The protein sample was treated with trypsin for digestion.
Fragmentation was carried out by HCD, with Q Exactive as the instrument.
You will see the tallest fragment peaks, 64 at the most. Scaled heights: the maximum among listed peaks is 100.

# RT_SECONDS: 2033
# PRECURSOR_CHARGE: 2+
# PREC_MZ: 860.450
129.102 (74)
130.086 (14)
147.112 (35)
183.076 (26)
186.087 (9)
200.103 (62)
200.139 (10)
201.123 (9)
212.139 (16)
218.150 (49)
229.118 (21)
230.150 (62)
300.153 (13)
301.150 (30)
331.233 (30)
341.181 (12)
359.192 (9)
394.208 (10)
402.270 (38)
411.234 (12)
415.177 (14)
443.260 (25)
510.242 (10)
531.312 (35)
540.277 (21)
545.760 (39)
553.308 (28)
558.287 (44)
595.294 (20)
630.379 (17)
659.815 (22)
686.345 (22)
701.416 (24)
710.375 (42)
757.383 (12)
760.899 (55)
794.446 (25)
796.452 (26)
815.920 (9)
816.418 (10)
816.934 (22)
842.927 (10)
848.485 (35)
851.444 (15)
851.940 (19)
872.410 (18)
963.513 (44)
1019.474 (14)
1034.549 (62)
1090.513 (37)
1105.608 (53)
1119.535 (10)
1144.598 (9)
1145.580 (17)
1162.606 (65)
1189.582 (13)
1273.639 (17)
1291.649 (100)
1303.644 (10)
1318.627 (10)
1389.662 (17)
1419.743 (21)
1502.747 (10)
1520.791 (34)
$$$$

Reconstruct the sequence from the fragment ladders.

A neutral mass of 1718.885 Da follows from the precursor at m/z 860.450 with charge 2+.

Reading from the C-terminal end, the y series starts at water plus a proton (19.018):
y1 147.112: +128.094 = K
y2 218.150: +71.038 = A
y3 331.233: +113.083 = L/I
y4 402.270: +71.037 = A
y5 531.312: +129.042 = E
y6 630.379: +99.067 = V
y7 701.416: +71.037 = A
y8 848.485: +147.069 = F
y9 963.513: +115.028 = D
y10 1034.549: +71.036 = A
y11 1162.606: +128.057 = Q
y12 1291.649: +129.043 = E
y13 1419.743: +128.094 = K
y14 1520.791: +101.048 = T
How far from the last y ion to MH+? 199.10 = a gap that may be A + Q (this step gives no order)

b ions, from the N-terminus, starting at a proton (1.007):
b2 200.103: +199.096 = a gap that may be A + Q (this step gives no order)
b3 301.150: +101.047 = T
b5 558.287: +257.137 = a gap that may be E + K, or R + T (this step gives no order)
b6 686.345: +128.058 = Q
b7 757.383: +71.038 = A
b8 872.410: +115.027 = D
b9 1019.474: +147.064 = F
b10 1090.513: +71.039 = A
b11 1189.582: +99.069 = V
b12 1318.627: +129.045 = E
b13 1389.662: +71.035 = A
b14 1502.747: +113.085 = L/I
Taking water and the last b ion from MH+ leaves 199.14 = a gap that may be A + K (this step gives no order)

Combined: [gap 199.096]TKEQADFAVEALAK. These steps give only the mass of each gap. L = Leu or Ile.

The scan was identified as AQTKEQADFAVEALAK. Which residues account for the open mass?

199.096 = AQ (calculated 199.096)
Peptide mass: 1718.884 Da (calculated).

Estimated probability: 0.99
Interpreted peaks: y12 at 1291.649 | y1-H2O at 129.102 | y11 at 1162.606 | b2 at 200.103 | internal-TK at 230.150 | y10 at 1034.549 | y14^2+ at 760.899 | y2 at 218.150 | b5 at 558.287 | y9 at 963.513 | y13^2+ at 710.375 | b10^2+ at 545.760 | y4 at 402.270 | b10 at 1090.513 | y1 at 147.112 | y8 at 848.485 | y5 at 531.312 | y14 at 1520.791 | b3 at 301.150 | y3 at 331.233 | b2-NH3 at 183.076 | y7 at 701.416 | b6 at 686.345 | b12^2+ at 659.815 | y13 at 1419.743 | internal-VE at 229.118 | b5-H2O at 540.277 | b11^2+ at 595.294 | prec-NH3^2+ at 851.940 | b8 at 872.410 | b13 at 1389.662 | y6 at 630.379 | y12-H2O at 1273.639 | y11-NH3 at 1145.580 | internal-TK-H2O at 212.139 | prec-H2O^2+ at 851.444 | y1-NH3 at 130.086 | b9 at 1019.474 | internal-AVE at 300.153 | b11 at 1189.582 | internal-TKE-H2O at 341.181 | b4-H2O at 411.234 | b7 at 757.383 | y15-NH3^2+ at 816.418 | b14 at 1502.747 | b12 at 1318.627 | b9^2+ at 510.242 | y2-H2O at 200.139 | y15-H2O^2+ at 815.920 | y11-H2O at 1144.598 | y2-NH3 at 201.123 | internal-TKE at 359.192